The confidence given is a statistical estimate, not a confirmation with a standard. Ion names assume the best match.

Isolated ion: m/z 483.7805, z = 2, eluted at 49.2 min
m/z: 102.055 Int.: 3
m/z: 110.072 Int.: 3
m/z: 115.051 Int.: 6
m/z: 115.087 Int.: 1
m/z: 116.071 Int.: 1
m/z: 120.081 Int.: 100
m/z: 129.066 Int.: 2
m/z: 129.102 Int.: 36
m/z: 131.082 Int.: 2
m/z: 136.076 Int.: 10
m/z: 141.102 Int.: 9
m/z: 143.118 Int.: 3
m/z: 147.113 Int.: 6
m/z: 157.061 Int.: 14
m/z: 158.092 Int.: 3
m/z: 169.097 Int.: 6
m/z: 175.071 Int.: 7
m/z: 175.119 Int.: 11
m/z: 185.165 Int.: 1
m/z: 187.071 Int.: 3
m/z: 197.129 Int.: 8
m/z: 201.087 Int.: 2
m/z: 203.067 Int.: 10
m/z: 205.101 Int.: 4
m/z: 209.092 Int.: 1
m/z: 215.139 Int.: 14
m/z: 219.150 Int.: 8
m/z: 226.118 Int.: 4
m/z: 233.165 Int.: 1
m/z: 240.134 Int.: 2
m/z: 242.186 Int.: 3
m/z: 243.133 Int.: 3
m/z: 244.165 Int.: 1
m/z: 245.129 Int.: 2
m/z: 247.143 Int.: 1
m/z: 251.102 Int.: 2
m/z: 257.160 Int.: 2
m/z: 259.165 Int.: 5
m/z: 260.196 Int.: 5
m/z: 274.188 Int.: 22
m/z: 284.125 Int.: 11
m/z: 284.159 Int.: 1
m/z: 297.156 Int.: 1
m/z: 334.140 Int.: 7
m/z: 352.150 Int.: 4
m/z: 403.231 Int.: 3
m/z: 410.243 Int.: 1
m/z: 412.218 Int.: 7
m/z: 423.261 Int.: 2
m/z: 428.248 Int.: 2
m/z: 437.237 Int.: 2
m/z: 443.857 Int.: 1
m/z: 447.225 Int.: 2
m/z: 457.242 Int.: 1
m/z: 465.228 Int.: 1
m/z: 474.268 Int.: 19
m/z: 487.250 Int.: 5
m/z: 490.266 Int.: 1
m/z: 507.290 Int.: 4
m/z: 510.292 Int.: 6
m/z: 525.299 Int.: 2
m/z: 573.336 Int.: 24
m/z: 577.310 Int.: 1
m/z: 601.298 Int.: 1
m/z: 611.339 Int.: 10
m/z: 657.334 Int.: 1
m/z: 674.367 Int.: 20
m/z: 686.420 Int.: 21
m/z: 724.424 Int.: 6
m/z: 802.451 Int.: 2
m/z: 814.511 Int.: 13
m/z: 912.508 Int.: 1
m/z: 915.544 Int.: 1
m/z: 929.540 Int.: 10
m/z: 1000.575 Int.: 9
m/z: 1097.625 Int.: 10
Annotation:
147.113 y1
260.196 y2
423.261 y3
510.292 y4
611.339 y5
724.424 y6
243.133 b2
129.102 y1-18
242.186 y2-18
102.055 a1
215.139 a2
136.076 immonium Y
First choice: ELLTSYIK
Estimated probability: 90%
Other candidates: -
Elemental formula: C45H75N9O14 | Calculated monoisotopic mass: 965.5433 Da | Mass error: +3.2 ppm | Explained intensity: 19% | Bonds covered: 6 of 7 | Source protein: ABC transporter permease (FUT82_12470, A0AAE6M8R2) | Protein positions: 555-562

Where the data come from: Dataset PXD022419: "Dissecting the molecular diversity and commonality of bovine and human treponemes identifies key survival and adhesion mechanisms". Experimental condition: material: cell pellet. enzyme=trypsin. The experiment used Q Exactive as its mass spectrometer.